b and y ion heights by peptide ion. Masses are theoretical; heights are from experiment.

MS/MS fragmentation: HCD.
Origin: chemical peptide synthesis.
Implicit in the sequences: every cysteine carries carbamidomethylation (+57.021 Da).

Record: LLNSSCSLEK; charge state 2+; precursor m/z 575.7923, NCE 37
-----
147.113   22 <y1>,
227.175   43 <b2>,
276.155   22 <y2>,
341.218   6 <b3>,
362.171   1 <y6++>,
389.239   21 <y3>,
428.250   1 <b4>,
476.271   34 <y4>,
636.302   31 <y5>,
723.334   37 <y6>,
810.366   48 <y7>,
924.409   100 <y8>,
1037.493   16 <y9>
-----

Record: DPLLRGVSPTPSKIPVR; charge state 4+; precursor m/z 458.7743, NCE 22
-----
175.119   2 <y1>,
186.124   2 <y3++>,
213.087   12 <b2>,
242.666   3 <y4++>,
274.187   1 <y2>,
298.182   4 <b5++>,
306.713   1 <y5++>,
326.171   7 <b3>,
326.692   1 <b6++>,
332.206   5 <y9+++>,
361.217   5 <y10+++>,
371.240   20 <y3>,
376.227   4 <b7++>,
398.756   15 <y7++>,
413.247   1 <y12+++>,
419.743   6 <b8++>,
439.255   2 <b4>,
449.279   2 <y8++>,
450.258   33 <b13+++>,
465.281   10 <y13+++>,
468.269   1 <b9++>,
484.324   6 <y4>,
487.952   2 <b14+++>,
497.806   14 <y9++>,
502.975   53 <y14+++>,
518.793   3 <b10++>,
520.303   1 <b15+++>,
540.670   100 <y15+++>,
553.326   1 <b16+++>,
573.021   12 <y16+++>,
590.856   1 <y11++>,
610.835   1 <b12++>,
612.419   2 <y5>,
619.367   5 <y12++>,
652.378   1 <b6>,
674.883   2 <b13++>,
699.451   1 <y6>,
731.425   1 <b14++>,
751.446   3 <b7>,
796.504   4 <y7>,
838.478   2 <b8>,
1036.579   2 <b10>
-----

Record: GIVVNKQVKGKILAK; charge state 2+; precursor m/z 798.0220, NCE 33
-----
147.113   100 <y1>,
171.113   12 <b2>,
218.150   10 <y2>,
270.181   30 <b3>,
331.234   9 <y3>,
369.250   4 <b4>,
556.879   4 <y10++>,
576.367   4 <b11++>,
613.901   6 <y11++>,
629.434   8 <y6>,
632.909   4 <b12++>,
663.435   11 <y12++>,
689.451   5 <b13++>,
712.969   11 <y13++>,
724.969   6 <b14++>,
739.446   10 <b7>,
757.529   7 <y7>,
856.598   6 <y8>,
984.656   6 <y9>,
1112.751   5 <y10>,
1226.794   11 <y11>,
1325.863   5 <y12>
-----

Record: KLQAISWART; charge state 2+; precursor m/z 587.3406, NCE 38
-----
120.066   2 <y1>,
242.186   14 <b2>,
276.167   6 <y2>,
347.204   10 <y3>,
370.245   10 <b3>,
441.282   7 <b4>,
527.811   2 <b9++>,
533.283   15 <y4>,
554.366   3 <b5>,
620.315   57 <y5>,
641.398   1 <b6>,
733.399   43 <y6>,
804.436   78 <y7>,
898.515   1 <b8>,
932.495   100 <y8>,
1045.579   55 <y9>
-----

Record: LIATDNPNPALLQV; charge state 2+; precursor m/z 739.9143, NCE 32
-----
118.086   8 <y1>,
227.175   78 <b2>,
246.145   93 <y2>,
298.213   19 <b3>,
359.229   31 <y3>,
399.260   9 <b4>,
514.287   9 <b5>,
628.330   21 <b6>,
640.403   21 <y6>,
725.383   8 <b7>,
839.426   100 <b8>,
936.479   8 <b9>,
1007.516   89 <b10>,
1120.600   43 <b11>,
1233.684   5 <b12>
-----

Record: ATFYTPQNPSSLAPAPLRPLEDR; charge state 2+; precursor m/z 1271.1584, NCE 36
-----
173.092   4 <b2>,
175.119   100 <y1>,
290.146   42 <y2>,
320.160   13 <b3>,
419.188   6 <y3>,
483.224   7 <b4>,
584.271   11 <b5>,
629.325   47 <y5>,
681.324   4 <b6>,
761.423   4 <y14++>,
809.949   25 <y15++>,
866.971   11 <y16++>,
979.526   46 <y18++>,
1030.050   12 <y19++>,
1111.582   5 <y20++>,
1163.653   5 <y10>,
1234.690   4 <y11>,
1347.774   5 <y12>
-----

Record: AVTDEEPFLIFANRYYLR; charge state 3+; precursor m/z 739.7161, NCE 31
-----
171.113   29 <b2>,
175.119   8 <y1>,
272.160   5 <b3>,
387.187   2 <b4>,
516.230   1 <b5>,
551.793   4 <y8++>,
608.335   5 <y9++>,
614.330   1 <y4>,
664.877   4 <y10++>,
738.411   4 <y11++>,
786.938   96 <y12++>,
851.459   31 <y13++>,
915.981   45 <y14++>,
965.473   2 <b16++>,
973.494   31 <y15++>,
1024.018   100 <y16++>
-----

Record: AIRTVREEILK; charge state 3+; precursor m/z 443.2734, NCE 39
-----
147.113   12 <y1>,
185.128   2 <b2>,
260.197   2 <y2>,
341.230   3 <b3>,
349.227   7 <b6++>,
373.281   1 <y3>,
413.748   12 <b7++>,
478.270   100 <b8++>,
494.295   1 <y8++>,
534.812   11 <b9++>,
541.346   2 <b5>,
591.354   1 <b10++>,
697.447   1 <b6>,
826.489   1 <b7>,
886.536   1 <y7>,
955.532   1 <b8>,
1068.616   1 <b9>
-----

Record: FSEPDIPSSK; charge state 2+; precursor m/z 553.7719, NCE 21
-----
147.113   7 <y1>,
235.108   22 <b2>,
364.150   20 <b3>,
372.200   11 <y7++>,
418.230   32 <y4>,
436.722   11 <y8++>,
646.341   8 <y6>,
689.314   7 <b6>,
743.393   100 <y7>,
872.436   19 <y8>,
959.468   13 <y9>
-----

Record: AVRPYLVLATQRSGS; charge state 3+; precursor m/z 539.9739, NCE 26
-----
106.050   7 <y1>,
163.071   2 <y2>,
171.113   7 <b2>,
250.103   1 <y3>,
267.635   1 <y5++>,
294.169   1 <b5++>,
318.159   15 <y6++>,
327.214   2 <b3>,
350.711   14 <b6++>,
353.678   10 <y7++>,
400.245   37 <b7++>,
406.204   11 <y4>,
410.220   12 <y8++>,
456.787   31 <b8++>,
459.754   2 <y9++>,
492.305   13 <b9++>,
542.829   5 <b10++>,
587.330   12 <b5>,
635.311   82 <y6>,
684.909   9 <b12++>,
700.414   76 <b6>,
706.348   82 <y7>,
728.425   3 <b13++>,
756.936   6 <b14++>,
799.482   100 <b7>,
819.432   35 <y8>,
912.567   17 <b8>,
918.500   3 <y9>,
983.604   6 <b9>
-----